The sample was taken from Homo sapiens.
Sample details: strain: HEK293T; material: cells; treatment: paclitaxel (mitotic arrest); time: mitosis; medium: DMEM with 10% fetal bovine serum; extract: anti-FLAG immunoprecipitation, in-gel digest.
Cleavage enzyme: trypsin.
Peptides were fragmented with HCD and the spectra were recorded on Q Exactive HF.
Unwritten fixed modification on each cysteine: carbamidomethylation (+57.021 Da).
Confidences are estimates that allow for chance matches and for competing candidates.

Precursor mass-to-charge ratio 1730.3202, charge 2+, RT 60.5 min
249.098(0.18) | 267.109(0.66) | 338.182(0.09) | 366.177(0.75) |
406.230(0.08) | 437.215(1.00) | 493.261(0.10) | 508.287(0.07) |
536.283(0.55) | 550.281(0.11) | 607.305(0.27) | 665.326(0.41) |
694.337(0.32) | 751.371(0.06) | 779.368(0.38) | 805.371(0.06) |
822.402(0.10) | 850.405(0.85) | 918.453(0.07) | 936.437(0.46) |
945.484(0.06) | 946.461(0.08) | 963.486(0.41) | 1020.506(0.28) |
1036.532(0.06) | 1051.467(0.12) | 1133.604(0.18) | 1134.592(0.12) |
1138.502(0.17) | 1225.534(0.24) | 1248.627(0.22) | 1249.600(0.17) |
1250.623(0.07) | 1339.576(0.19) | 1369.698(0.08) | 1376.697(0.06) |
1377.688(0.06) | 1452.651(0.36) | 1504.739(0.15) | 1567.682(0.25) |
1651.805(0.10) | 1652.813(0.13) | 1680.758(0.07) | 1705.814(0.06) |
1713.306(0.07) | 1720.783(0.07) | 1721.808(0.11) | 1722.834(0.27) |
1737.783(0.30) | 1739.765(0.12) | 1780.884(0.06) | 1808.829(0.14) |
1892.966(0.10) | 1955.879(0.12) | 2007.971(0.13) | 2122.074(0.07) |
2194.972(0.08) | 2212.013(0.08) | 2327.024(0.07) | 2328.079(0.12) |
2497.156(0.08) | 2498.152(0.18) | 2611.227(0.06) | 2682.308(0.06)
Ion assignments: 406.230 y4, 493.261 y5, 550.281 y6, 607.305 y7, 694.337 y8, 822.402 y9, 936.437 y10, 1051.467 y11, 1138.502 y12, 1225.534 y13, 1339.576 y14, 1452.651 y15, 1567.682 y16, 1680.758 y17, 1737.783 y18, 1808.829 y19, 1955.879 y20, 2212.013 y22, 2327.024 y23, 2497.156 y25, 267.109 b2, 366.177 b3, 437.215 b4, 536.283 b5, 665.326 b6, 779.368 b7, 850.405 b8, 963.486 b9, 1020.506 b10, 1133.604 b11, 1248.627 b12, 1376.697 b13, 1504.739 b14, 1651.805 b15, 1722.834 b16, 1892.966 b18, 2007.971 b19, 805.371 y9-NH3, 1720.783 y18-NH3, 2194.972 y22-NH3, 249.098 b2-H2O, 945.484 b9-H2O, 946.461 b9-NH3, 1705.814 b16-NH3, 338.182 a3, 508.287 a5, 751.371 a7, 1721.808 precursor-NH3^2, 1652.813 b15 M+1, 2498.152 y25 M+1
Suggested sequence: (ac)-SHVAVENALGLDQQFAGLDLNSSDNQSGGSTASK, probability 0.99
Molecular formula: C143H227N43O57
Calculated monoisotopic mass: 3458.6186 Da
Precursor mass error: +2.1 ppm
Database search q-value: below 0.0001
Species: Homo sapiens
Observed mass: 3458.626 Da
Stretches of unproven order: S1-H2, T31-K34